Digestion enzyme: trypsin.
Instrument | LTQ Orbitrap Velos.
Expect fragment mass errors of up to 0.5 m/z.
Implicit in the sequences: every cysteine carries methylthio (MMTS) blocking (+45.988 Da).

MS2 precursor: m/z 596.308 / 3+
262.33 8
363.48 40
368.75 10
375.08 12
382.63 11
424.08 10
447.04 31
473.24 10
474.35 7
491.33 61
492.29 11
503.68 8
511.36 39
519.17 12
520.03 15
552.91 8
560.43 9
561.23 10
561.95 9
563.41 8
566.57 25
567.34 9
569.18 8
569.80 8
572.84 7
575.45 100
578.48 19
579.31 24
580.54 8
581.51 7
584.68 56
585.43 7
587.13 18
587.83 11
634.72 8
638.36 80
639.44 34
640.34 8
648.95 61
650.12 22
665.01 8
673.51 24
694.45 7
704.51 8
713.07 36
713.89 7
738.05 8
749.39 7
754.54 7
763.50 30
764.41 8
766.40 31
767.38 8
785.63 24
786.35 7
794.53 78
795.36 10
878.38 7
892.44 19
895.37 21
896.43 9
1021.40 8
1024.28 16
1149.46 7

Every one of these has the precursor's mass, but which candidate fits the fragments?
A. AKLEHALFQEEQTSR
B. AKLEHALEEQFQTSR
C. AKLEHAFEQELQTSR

Candidate B. The counts of b and y ions that match are 18 for A, 23 for B and 12 for C.

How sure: very high
Annotation: y2 at 262.33; y3 at 363.48; y4 at 491.33; y5 at 638.36; y6 at 766.40; y7 at 895.37; y8 at 1024.28; y9++ at 569.18; y11++ at 673.51; y12++ at 738.05; y13++ at 794.53; y14+++ at 572.84; b5 at 579.31; b7++ at 382.63; b8 at 892.44; b8++ at 447.04; b9 at 1021.40; b9++ at 511.36; b10 at 1149.46; b10++ at 575.45; b11++ at 648.95; b12++ at 713.07; y4-H2O at 473.24; y6-NH3 at 749.39; y7-NH3 at 878.38; y9-H2O++ at 560.43; y13-H2O++ at 785.63; b5-H2O at 561.23; b13-H2O++ at 754.54; b13++ or b7 at 763.50; y4 M+1 at 492.29; y5 M+1 at 639.44; y6 M+1 at 767.38; y7 M+1 at 896.43